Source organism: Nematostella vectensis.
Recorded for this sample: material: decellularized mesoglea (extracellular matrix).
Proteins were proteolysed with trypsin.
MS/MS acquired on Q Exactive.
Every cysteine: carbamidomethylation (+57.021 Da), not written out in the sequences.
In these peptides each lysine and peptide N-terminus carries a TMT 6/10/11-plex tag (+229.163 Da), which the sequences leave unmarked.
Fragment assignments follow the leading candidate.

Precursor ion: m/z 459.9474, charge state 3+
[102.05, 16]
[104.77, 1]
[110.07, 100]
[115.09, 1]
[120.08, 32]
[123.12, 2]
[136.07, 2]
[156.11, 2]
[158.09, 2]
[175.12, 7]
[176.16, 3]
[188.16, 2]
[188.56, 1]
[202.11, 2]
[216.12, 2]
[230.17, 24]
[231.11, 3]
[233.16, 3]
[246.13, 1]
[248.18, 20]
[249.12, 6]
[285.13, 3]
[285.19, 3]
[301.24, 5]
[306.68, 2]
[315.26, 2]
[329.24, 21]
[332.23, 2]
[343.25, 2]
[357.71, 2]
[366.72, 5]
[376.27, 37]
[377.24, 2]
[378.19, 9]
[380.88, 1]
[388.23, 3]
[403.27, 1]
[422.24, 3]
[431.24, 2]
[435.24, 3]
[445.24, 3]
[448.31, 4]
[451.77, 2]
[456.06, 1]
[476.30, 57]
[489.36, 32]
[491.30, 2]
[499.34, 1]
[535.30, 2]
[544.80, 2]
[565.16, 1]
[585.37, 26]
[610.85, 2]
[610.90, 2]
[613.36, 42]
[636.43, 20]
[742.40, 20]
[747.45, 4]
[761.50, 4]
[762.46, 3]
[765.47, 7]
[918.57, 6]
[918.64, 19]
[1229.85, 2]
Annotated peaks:
E immonium 102.05
H immonium 110.07
F immonium 120.08
whole tag 230.17
int FH 285.13
a1 301.24
b1 329.24
y1 376.27
b5++ 445.24
a2 448.31
y5++ 451.77
b2 476.30
y2 489.36
a3 585.37
b3 613.36
y3 636.43
b4 742.40
y4-H2O 747.45
y4 765.47
Likeliest peptide: VFHEFLK
Match confidence: 99%
PTMs: only the fixed ones
Elemental formula: C62[13C]8H106N12[15N]2O14
Precursor error: -1.3 ppm
Share of listed intensity explained: 75%
Bond coverage: 6 of 6
Taxon: Nematostella vectensis
Neutral mass: 1376.820 Da
Residues the ladder does not order: none